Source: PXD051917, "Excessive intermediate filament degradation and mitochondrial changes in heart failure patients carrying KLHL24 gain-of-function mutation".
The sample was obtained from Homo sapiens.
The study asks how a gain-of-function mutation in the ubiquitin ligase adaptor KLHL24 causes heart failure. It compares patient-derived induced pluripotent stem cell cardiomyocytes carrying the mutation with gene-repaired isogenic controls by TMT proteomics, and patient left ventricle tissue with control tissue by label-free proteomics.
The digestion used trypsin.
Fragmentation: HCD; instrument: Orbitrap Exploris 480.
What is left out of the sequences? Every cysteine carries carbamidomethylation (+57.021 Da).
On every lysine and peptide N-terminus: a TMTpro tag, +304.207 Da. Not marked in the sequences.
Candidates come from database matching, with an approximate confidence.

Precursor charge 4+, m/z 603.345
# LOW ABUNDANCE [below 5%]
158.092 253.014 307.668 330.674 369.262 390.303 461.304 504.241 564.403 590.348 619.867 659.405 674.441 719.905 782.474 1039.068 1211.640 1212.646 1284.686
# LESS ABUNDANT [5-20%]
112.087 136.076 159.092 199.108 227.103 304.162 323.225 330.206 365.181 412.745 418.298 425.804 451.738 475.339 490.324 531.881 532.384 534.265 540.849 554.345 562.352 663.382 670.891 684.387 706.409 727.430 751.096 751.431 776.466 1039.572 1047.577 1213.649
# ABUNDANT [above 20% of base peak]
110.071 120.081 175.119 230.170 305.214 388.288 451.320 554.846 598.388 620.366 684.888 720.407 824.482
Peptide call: IKEEMEAFPEKF [99%]
Bonds covered: 10 of 11
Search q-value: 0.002
Source protein: Proteasome assembly chaperone 4 (PSMG4, Q5JS54)
Position in protein: 112-123
Organism: Homo sapiens
Fragment annotation: 598.388 y2, 727.430 y3, 824.482 y4, 412.745 y4++, 418.298 b1, 425.804 b2++, 490.324 b3++, 554.846 b4++, 620.366 b5++, 684.888 b6++, 720.407 b7++, 390.303 a1, 199.108 int. PE-CO, 227.103 int. PE, 562.352 int. KE, 659.405 int. PEK, 120.081 F immonium, 305.214 cleaved tag